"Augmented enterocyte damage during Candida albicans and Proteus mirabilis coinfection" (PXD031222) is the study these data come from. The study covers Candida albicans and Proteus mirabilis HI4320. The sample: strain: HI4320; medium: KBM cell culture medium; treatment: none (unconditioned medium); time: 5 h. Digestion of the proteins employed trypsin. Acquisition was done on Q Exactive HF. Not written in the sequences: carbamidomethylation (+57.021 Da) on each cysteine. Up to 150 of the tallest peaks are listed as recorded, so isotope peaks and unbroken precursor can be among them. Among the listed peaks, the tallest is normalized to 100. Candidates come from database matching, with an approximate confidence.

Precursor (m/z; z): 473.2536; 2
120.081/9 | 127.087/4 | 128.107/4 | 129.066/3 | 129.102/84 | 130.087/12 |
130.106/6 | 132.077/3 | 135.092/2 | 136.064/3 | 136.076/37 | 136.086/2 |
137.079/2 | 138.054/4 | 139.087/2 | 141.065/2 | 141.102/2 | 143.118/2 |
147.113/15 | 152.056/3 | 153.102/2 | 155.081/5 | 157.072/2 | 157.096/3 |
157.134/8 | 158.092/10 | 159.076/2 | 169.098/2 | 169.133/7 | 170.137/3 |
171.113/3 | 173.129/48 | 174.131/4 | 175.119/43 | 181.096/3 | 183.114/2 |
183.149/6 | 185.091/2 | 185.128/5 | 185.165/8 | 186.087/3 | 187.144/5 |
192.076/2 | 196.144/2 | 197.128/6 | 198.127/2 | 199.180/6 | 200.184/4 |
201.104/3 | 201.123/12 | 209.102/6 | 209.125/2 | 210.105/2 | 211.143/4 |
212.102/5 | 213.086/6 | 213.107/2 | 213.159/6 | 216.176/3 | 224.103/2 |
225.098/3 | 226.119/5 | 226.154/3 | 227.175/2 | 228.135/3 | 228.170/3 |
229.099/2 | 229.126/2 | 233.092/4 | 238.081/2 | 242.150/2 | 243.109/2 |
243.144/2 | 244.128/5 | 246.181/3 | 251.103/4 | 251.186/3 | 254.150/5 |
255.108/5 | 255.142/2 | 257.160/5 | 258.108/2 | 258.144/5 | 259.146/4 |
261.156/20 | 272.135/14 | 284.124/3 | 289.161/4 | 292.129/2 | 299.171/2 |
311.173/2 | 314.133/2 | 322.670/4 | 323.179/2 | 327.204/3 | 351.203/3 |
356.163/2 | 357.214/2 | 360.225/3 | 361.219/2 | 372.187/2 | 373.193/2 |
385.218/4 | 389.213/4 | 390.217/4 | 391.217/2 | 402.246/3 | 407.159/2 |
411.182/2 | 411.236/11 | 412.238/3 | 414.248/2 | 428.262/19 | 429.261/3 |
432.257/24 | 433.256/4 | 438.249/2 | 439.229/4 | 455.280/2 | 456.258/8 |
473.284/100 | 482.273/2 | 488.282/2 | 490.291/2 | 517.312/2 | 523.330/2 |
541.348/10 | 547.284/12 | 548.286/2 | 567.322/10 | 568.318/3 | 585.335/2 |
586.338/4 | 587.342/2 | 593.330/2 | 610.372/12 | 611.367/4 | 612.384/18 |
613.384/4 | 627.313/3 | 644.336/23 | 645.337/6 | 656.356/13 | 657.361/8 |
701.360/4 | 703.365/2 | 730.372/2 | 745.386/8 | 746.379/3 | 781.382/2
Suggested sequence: SITPDASVR
Estimated confidence: 0.99
Formula: C39H68N12O15 | Mass error: -0.1 ppm | Backbone bonds with an ion: 6 of 8 | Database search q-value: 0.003 | Source protein: Dipeptide ABC transporter, substrate-binding protein (dppA, B4EZ87) | Position in protein: 245-253 | Organism: Proteus mirabilis | Measured neutral mass: 944.493 Da | Termini: one end was not made by the enzyme | Residues whose order the peaks leave open: S1-I2, S7-V8
Ions assigned: 175.119 = y1; 361.219 = y3; 432.257 = y4; 547.284 = y5; 644.336 = y6; 322.670 = y6^2+; 745.386 = y7; 201.123 = b2; 158.092 = y1-NH3; 257.160 = y2-NH3; 414.248 = y4-H2O; 627.313 = y6-NH3; 183.114 = b2-H2O; 173.129 = a2; 258.144 = int ASV; 284.124 = int PDA; 314.133 = int TPD; 174.131 = a2 M+1; 548.286 = y5 M+1; 645.337 = y6 M+1